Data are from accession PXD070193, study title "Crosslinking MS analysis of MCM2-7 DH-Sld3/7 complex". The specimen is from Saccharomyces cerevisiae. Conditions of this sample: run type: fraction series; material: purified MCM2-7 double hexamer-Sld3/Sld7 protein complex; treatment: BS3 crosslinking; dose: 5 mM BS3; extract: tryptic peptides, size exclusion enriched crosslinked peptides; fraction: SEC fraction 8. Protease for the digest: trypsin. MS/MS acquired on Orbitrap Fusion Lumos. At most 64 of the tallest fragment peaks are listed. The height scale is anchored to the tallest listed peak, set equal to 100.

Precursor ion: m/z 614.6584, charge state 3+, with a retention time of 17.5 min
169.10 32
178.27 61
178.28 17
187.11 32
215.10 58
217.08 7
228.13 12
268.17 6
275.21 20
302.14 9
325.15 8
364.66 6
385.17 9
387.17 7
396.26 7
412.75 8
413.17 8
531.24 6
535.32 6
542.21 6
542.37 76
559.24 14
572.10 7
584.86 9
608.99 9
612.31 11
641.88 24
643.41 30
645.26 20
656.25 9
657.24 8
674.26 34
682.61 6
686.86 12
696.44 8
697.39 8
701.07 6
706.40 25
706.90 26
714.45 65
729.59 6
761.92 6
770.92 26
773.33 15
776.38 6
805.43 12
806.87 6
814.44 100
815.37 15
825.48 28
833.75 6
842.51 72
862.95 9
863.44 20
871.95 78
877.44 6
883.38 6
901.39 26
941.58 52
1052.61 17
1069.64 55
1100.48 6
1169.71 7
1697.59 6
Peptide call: VDSEENVQVQATPAVKK (confidence 0.99)
Elemental formula: C78H132N22O29; Calculated monoisotopic mass: 1840.9531 Da; Mass error: +0.2 ppm; Share of listed intensity explained: 81%; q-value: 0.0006; From protein: DNA replication regulator SLD3 (SLD3, P53135); Residues: 589-605; Taxon: Saccharomyces cerevisiae; Observed mass: 1840.953 Da
Peak identities:
169.10 32 internal PA
178.27 61 n/a
178.28 17 n/a
187.11 32 a2
215.10 58 b2
217.08 7 internal SE
228.13 12 internal VQ
268.17 6 internal PAV
275.21 20 y2
302.14 9 b3
325.15 8 n/a
364.66 6 n/a
385.17 9 n/a
387.17 7 n/a
396.26 7 internal PAVK
412.75 8 y8-H2O^2
413.17 8 b4-H2O
531.24 6 n/a
535.32 6 y10^2
542.21 6 b5-H2O
542.37 76 y5
559.24 14 n/a
572.10 7 n/a
584.86 9 y11^2
608.99 9 prec-NH3^3
612.31 11 n/a
641.88 24 y12^2
643.41 30 y6
645.26 20 n/a
656.25 9 b6-H2O
657.24 8 b6-NH3
674.26 34 b6
682.61 6 n/a
686.86 12 n/a
696.44 8 y7-H2O
697.39 8 y13-H2O^2
701.07 6 n/a
706.40 25 y13^2
706.90 26 y13^2 isotope
714.45 65 y7
729.59 6 n/a
761.92 6 y14-H2O^2
770.92 26 y14^2
773.33 15 b7
776.38 6 n/a
805.43 12 y15-H2O^2
806.87 6 n/a
814.44 100 y15^2
815.37 15 n/a
825.48 28 y8-NH3
833.75 6 n/a
842.51 72 y8
862.95 9 y16-H2O^2
863.44 20 y16-NH3^2
871.95 78 y16^2
877.44 6 n/a
883.38 6 b8-H2O
901.39 26 b8
941.58 52 y9
1052.61 17 y10-NH3
1069.64 55 y10
1100.48 6 n/a
1169.71 7 n/a
1697.59 6 n/a